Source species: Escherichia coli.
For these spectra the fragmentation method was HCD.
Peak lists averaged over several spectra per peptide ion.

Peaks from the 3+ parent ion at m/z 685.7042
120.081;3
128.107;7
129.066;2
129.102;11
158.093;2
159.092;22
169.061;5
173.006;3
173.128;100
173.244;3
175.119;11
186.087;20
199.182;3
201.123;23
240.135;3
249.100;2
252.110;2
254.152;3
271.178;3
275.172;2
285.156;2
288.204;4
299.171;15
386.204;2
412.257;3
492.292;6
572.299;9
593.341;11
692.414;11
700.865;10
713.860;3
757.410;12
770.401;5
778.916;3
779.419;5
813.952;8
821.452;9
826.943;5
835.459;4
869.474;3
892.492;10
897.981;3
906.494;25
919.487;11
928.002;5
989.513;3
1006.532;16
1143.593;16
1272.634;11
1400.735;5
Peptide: TVGQLLK(+43.01)EHNAEVTGFIR
Probability: 0.85
Other possibilities: (+43.01)-TVGQLLKEHNAEVTGFIR (0.15)
Chemical formula: C90H147N27O28
Protein: Elongation factor Ts (tsf, P0A6P1)
Taxon: Escherichia coli
Order taken from the database: T1-V2, G3-Q4, L6-K7, G15-F16
Peak assignments (best match): imm F (120.08), y1-NH3 (158.09), a2 (173.13), y1 (175.12), int(GQ) (186.09), b2 (201.12), b3-H2O (240.14), int(HN) (252.11), y2-NH3 (271.18), int(VGQ) (285.16), y2 (288.20), int(GQL) (299.17), b4 (386.20), int(GQLL) (412.26), y4 (492.29), y10^2 (572.30), y5 (593.34), y6 (692.41), y12-NH3^2 (713.86), y13-NH3^2 (770.40), y13^2 (778.92), y13^2 13C (779.42), y7 (821.45), y14-NH3^2 (826.94), y14^2 (835.46), y8 (892.49), y16-NH3^2 (919.49), y16^2 (928.00), y9-NH3 (989.51), y9 (1006.53), y10 (1143.59), y11 (1272.63)